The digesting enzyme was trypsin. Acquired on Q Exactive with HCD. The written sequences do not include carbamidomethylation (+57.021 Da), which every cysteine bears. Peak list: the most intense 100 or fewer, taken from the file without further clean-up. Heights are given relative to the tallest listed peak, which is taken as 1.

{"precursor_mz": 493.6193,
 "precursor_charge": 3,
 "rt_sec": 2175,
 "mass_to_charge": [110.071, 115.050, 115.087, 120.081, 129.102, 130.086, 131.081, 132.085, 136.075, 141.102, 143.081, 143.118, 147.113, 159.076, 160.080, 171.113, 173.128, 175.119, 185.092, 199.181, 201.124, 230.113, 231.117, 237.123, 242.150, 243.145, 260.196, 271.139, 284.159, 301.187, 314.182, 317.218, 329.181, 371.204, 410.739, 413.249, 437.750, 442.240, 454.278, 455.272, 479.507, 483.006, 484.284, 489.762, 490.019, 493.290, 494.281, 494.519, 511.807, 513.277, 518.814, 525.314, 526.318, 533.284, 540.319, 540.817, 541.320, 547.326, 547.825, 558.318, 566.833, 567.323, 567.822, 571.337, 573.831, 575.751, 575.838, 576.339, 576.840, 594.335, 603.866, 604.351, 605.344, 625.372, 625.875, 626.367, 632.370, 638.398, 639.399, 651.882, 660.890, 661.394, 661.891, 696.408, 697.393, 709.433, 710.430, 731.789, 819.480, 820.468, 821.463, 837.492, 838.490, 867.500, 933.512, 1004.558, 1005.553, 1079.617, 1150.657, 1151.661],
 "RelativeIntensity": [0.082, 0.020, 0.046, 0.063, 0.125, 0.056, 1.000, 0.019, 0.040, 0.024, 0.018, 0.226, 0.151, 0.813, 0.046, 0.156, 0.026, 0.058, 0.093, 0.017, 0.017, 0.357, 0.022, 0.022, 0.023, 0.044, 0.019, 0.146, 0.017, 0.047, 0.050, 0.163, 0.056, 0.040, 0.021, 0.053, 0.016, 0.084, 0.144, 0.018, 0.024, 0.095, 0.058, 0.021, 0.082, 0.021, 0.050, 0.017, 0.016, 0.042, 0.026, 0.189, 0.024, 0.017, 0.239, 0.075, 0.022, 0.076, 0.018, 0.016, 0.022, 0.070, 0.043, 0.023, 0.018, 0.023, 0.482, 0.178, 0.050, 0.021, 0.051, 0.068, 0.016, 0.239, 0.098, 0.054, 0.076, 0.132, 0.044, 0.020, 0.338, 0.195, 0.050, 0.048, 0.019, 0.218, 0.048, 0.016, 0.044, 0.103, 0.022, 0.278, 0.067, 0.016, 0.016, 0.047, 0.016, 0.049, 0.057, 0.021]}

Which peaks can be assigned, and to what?
147.113 [y1] | 260.196 [y2] | 317.218 [y3] | 454.278 [y4] | 525.314 [y5] | 638.398 [y6] | 709.433 [y7] | 837.492 [y8] | 540.319 [y9(2+)] | 1150.657 [y10] | 575.838 [y10(2+)] | 625.372 [y11(2+)] | 660.890 [y12(2+)] | 696.408 [y13(2+)] | 159.076 [b2] | 230.113 [b3] | 329.181 [b4] | 129.102 [y1-18] | 130.086 [y1-17] | 820.468 [y8-17] | 410.739 [y8-17(2+)] | 567.323 [y10-17(2+)] | 131.081 [a2] | 301.187 [a4] | 115.087 [internal AA-28] | 143.081 [internal AA] | 143.118 [internal AV-28] | 171.113 [internal AV] | 242.150 [internal AAV] | 314.182 [internal AK(+114.04)] | 371.204 [internal K(+114.04)Q] | 413.249 [internal VAK(+114.04)] | 442.240 [internal AK(+114.04)Q] | 484.284 [internal AVAK(+114.04)] | 513.277 [internal AK(+114.04)QA] | 110.071 [imm. H] | 132.085 [a2+i] | 160.080 [b2+i] | 231.117 [b3+i] | 526.318 [y5+i] | 540.817 [y9(2+)+i] | 541.320 [y9(2+)+2i] | 567.822 [y10-17(2+)+i] | 576.339 [y10(2+)+i] | 576.840 [y10(2+)+2i] | 625.875 [y11(2+)+i] | 639.399 [y6+i] | 661.394 [y12(2+)+i] | 661.891 [y12(2+)+2i] | 710.430 [y7+i] | 838.490 [y8+i] | 1151.661 [y10+i]

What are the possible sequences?
SAAVAK(+114.04)QALAHGLK
Probability: 99%

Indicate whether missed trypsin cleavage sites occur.
Zero.

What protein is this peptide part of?
Aconitate hydratase, mitochondrial (Aco2, Q99KI0), residues 396 to 409.

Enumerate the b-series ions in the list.
b2, b3 and b4.